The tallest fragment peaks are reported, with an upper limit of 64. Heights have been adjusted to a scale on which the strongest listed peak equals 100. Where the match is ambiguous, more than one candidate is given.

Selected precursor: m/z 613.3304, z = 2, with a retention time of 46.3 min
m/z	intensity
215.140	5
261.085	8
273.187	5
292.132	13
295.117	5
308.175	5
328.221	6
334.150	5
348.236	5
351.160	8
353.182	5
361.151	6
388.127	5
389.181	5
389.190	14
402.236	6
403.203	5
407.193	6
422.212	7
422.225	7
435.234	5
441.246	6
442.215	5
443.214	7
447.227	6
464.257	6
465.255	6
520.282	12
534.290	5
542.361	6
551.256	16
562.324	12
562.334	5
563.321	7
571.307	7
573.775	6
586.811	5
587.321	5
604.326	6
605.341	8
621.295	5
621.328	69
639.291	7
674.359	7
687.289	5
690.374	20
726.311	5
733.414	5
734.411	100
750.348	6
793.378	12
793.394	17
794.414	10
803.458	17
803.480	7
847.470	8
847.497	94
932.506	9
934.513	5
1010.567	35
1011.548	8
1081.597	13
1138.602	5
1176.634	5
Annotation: 407.193 y3, 520.282 y4, 621.328 y5, 734.411 y6, 847.497 y7, 1010.567 y8, 1081.597 y9, 1138.602 y10, 389.181 y3-H2O, 361.151 b4-H2O, 587.321 b6-H2O, 604.326 precursor-H2O^2+, 215.140 int(LT), 292.132 int(GAY), 328.221 int(LLT)
Sequence: SGAYLLTLEMK
Probability: 0.99
Alternatives: none close
Error: +3.1 ppm
Matched intensity: 51%
Backbone bonds with an ion: 8 of 10
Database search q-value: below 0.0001
Neutral mass: 1224.646 Da
Residues whose order the peaks leave open: E9-K11

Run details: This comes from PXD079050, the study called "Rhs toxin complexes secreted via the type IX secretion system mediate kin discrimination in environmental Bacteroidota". The sample was obtained from Chryseobacterium nematophagum. The enzyme used for digestion was trypsin. Recorded on timsTOF HT.